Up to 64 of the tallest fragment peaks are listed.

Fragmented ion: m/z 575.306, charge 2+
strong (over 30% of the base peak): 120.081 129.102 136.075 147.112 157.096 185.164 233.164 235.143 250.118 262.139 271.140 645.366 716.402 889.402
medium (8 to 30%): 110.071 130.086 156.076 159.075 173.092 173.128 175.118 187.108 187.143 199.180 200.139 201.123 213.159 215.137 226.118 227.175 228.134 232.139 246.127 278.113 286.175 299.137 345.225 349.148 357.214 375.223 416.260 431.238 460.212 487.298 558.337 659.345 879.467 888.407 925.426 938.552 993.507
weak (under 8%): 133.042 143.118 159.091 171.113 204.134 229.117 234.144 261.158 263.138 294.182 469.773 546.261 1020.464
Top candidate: GVNYASAAAGIR
Conf.: confident, 99%
Formula: C49H80N16O16
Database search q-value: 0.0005
Measured neutral mass: 1148.597 Da
What each peak is:
mz,ion
129.102,a2
136.075,imm(Y)
143.118,internal-GI-CO
157.096,b2
159.075,internal-AS
171.113,internal-GI
175.118,y1
250.118,internal-NY-CO
271.140,b3
278.113,internal-NY
345.225,y3
349.148,internal-NYA
416.260,y4
487.298,y5
558.337,y6
645.366,y7
716.402,y8
879.467,y9
993.507,y10

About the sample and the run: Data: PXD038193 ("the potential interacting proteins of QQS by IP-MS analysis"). Sample origin: Arabidopsis thaliana. Protein cleavage by trypsin. The instrument in this experiment was LTQ; ions were fragmented by HCD.